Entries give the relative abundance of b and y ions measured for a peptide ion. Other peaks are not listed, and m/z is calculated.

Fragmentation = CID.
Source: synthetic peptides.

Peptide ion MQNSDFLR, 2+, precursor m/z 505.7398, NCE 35
175.119 3 "y1"; 260.106 29 "b2"; 288.203 3 "y2"
374.149 5 "b3"; 435.271 9 "y3"; 440.220 11 "y7++"
461.181 2 "b4"; 550.298 8 "y4"; 576.208 5 "b5"
637.330 15 "y5"; 751.373 100 "y6"; 836.361 2 "b7"
879.432 8 "y7"

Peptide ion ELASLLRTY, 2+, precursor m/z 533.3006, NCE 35
182.081 11 "y1"; 243.134 9 "b2"; 283.129 33 "y2"
314.171 6 "b3"; 376.719 2 "y6++"; 401.203 3 "b4"
412.237 10 "y7++"; 439.230 69 "y3"; 442.764 4 "b8++"
468.779 5 "y8++"; 514.287 13 "b5"; 552.314 100 "y4"
627.371 8 "b6"; 665.398 33 "y5"; 752.430 32 "y6"
783.472 20 "b7"; 823.467 29 "y7"; 884.520 11 "b8"

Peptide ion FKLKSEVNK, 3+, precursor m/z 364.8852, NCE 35
147.113 6 "y1"; 259.178 9 "b4++"; 261.156 4 "y2"
276.171 15 "b2"; 288.653 6 "y5++"; 302.694 4 "b5++"
360.224 4 "y3"; 389.255 4 "b3"; 409.243 100 "y7++"
416.750 5 "b7++"; 473.290 31 "y8++"; 473.771 27 "b8++"
489.267 6 "y4"; 517.350 10 "b4"; 576.299 21 "y5"
704.394 2 "y6"; 817.478 1 "y7"; 832.493 1 "b7"

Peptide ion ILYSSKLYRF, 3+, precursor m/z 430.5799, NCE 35
227.175 8 "b2"; 450.751 2 "y7++"; 532.282 100 "y8++"
588.824 13 "y9++"

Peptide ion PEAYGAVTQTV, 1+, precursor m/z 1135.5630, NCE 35
448.240 4 "y4"; 461.203 11 "b4"; 518.225 6 "b5"
547.309 3 "y5"; 589.262 60 "b6"; 618.346 3 "y6"
675.367 7 "y7"; 688.330 100 "b7"; 789.378 44 "b8"
838.430 18 "y8"; 909.468 13 "y9"; 917.436 82 "b9"
1018.484 65 "b10"; 1038.510 2 "y10"

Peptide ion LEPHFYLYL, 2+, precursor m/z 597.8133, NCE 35
243.134 22 "b2"; 295.165 54 "y2"; 408.249 6 "y3"
450.734 4 "b7++"; 477.246 12 "b4"; 532.266 100 "b8++"
541.271 21 "y8++"; 571.313 7 "y4"; 624.314 9 "b5"
718.381 5 "y5"; 787.377 25 "b6"; 900.461 88 "b7"
952.493 71 "y7"; 1063.525 56 "b8"; 1081.535 2 "y8"

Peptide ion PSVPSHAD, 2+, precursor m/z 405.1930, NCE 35
185.092 43 "b2"; 205.082 5 "y2"; 263.616 1 "y5++"
284.160 21 "b3"; 303.156 36 "b6++"; 313.151 38 "y6++"
338.674 53 "b7++"; 342.141 5 "y3"; 356.667 7 "y7++"
381.213 5 "b4"; 429.173 5 "y4"; 468.245 1 "b5"
526.226 100 "y5"; 605.304 8 "b6"; 625.294 85 "y6"
712.326 27 "y7"

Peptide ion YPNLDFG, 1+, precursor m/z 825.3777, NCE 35
261.123 7 "b2"; 338.135 1 "y3"; 375.166 11 "b3"
451.219 2 "y4"; 488.250 26 "b4"; 565.262 5 "y5"
603.277 100 "b5"; 662.314 21 "y6"; 750.346 89 "b6"

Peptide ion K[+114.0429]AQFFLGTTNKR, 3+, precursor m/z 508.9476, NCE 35
175.119 8 "y1"; 209.132 2 "y3++"; 259.656 6 "y4++"
295.158 5 "b4++"; 303.214 4 "y2"; 310.180 10 "y5++"
314.182 21 "b2"; 338.690 32 "y6++"; 368.692 8 "b5++"
395.233 30 "y7++"; 417.257 17 "y3"; 425.235 12 "b6++"
442.241 22 "b3"; 453.745 4 "b7++"; 468.767 16 "y8++"
518.305 23 "y4"; 542.301 42 "y9++"; 554.793 3 "b9++"
589.309 48 "b4"; 606.330 71 "y10++"; 611.814 4 "b10++"
619.352 20 "y5"; 641.849 51 "y11++"; 675.862 3 "b11++"
676.374 100 "y6"; 736.378 45 "b5"; 789.458 21 "y7"
849.462 11 "b6"; 906.483 4 "b7"; 936.526 3 "y8"
1083.595 2 "y9"

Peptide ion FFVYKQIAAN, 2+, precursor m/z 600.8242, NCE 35
204.098 7 "y2"; 275.135 11 "y3"; 295.144 28 "b2"
343.189 4 "b5++"; 388.219 4 "y4"; 394.213 13 "b3"
453.756 11 "y8++"; 463.760 4 "b7++"; 499.279 33 "b8++"
516.278 11 "y5"; 527.290 13 "y9++"; 534.797 24 "b9++"
557.276 100 "b4"; 644.373 15 "y6"; 685.371 9 "b5"
807.436 48 "y7"; 813.429 7 "b6"; 906.504 41 "y8"
926.513 28 "b7"; 997.551 28 "b8"; 1068.588 30 "b9"

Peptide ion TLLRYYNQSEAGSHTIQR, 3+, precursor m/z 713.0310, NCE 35
215.139 6 "b2"; 303.178 10 "y2"; 327.688 12 "y5++"
328.223 5 "b3"; 371.204 14 "y6++"; 399.714 18 "y7++"
405.729 8 "b6++"; 416.262 19 "y3"; 435.233 50 "y8++"
462.751 7 "b7++"; 484.324 14 "b4"; 517.309 49 "y4"
526.780 23 "b8++"; 543.270 19 "y10++"; 570.296 14 "b9++"
607.300 11 "y11++"; 634.817 24 "b10++"; 647.388 13 "b5"
654.368 38 "y5"; 664.321 8 "y12++"; 670.336 14 "b11++"
698.846 26 "b12++"; 741.400 24 "y6"; 742.362 10 "b13++"
745.853 2 "y13++"; 798.422 100 "y7"; 810.451 26 "b6"
827.384 11 "y14++"; 861.416 17 "b15++"; 869.459 67 "y8"
905.435 10 "y15++"; 917.958 10 "b16++"; 924.494 29 "b7"
961.977 26 "y16++"; 981.987 18 "b17++"; 998.501 25 "y9"
1018.519 1 "y17++"; 1052.552 24 "b8"; 1085.533 24 "y10"
1139.584 7 "b9"; 1268.627 25 "b10"; 1339.664 6 "b11"
1396.686 6 "b12"; 1483.718 8 "b13"

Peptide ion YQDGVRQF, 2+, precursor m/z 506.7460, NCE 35
166.086 10 "y1"; 275.161 13 "y4++"; 292.129 45 "b2"
294.145 4 "y2"; 360.177 3 "b6++"; 361.185 2 "y6++"
407.156 15 "b3"; 424.206 24 "b7++"; 425.214 26 "y7++"
450.246 29 "y3"; 464.178 4 "b4"; 549.314 4 "y4"
563.246 7 "b5"; 606.336 21 "y5"; 719.347 10 "b6"
721.363 100 "y6"; 847.406 8 "b7"; 849.421 7 "y7"

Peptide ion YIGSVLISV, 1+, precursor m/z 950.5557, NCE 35
334.176 2 "b3"; 431.286 2 "y4"; 520.277 14 "b5"
530.355 2 "y5"; 617.387 1 "y6"; 633.361 73 "b6"
674.408 5 "y7"; 746.445 100 "b7"; 787.492 2 "y8"
833.477 35 "b8"